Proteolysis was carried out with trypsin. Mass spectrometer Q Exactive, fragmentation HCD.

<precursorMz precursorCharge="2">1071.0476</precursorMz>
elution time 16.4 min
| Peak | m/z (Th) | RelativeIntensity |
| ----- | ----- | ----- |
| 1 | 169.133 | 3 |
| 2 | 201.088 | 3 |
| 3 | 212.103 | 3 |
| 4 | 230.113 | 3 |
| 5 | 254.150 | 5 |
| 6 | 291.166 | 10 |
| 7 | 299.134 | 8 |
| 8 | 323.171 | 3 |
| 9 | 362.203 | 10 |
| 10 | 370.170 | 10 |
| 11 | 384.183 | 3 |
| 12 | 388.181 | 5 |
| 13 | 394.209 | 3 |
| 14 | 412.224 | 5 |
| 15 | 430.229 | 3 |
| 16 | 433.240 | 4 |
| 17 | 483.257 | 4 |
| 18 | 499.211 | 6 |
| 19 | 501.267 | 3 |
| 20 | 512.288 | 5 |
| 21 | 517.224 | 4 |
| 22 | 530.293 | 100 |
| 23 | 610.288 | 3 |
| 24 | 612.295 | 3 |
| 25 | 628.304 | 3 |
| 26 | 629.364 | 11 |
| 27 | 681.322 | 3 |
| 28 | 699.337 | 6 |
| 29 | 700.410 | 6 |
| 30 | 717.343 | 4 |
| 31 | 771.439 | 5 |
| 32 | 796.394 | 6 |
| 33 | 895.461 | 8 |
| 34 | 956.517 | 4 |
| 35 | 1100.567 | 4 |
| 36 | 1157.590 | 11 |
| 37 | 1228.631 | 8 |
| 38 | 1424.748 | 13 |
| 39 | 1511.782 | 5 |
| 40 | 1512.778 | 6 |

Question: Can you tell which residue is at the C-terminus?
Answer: Lysine, K.

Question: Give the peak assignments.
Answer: 201.088 (int. AE), 212.103 (int. ASA-H2O), 230.113 (int. ASA), 254.150 (b3-H2O), 291.166 (y3), 362.203 (y4), 412.224 (b5-H2O), 430.229 (b5), 433.240 (y5), 483.257 (b6-H2O), 501.267 (b6), 512.288 (y6-H2O), 530.293 (y6), 612.295 (b7-H2O), 629.364 (y7), 699.337 (b8-H2O), 717.343 (b8), 771.439 (y9), 796.394 (b9-H2O), 895.461 (b10-H2O), 956.517 (y12), 1100.567 (y14), 1157.590 (y15), 1228.631 (y16), 1424.748 (y18), 1511.782 (y19), 1512.778 (y19 M+1)

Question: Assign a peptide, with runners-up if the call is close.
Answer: LSASAAESPVAGGSGGAAAVPAAGSK
Estimated confidence: near certain, 99%

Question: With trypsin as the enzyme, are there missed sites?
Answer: The peptide contains none.

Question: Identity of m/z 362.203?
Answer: For m/z 362.203, the assignment is y4: the last 4 residues (AGSK), charge 1+.

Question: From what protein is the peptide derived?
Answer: Inner nuclear membrane protein Man1 (Lemd3, Q9WU40), residues 105 to 130.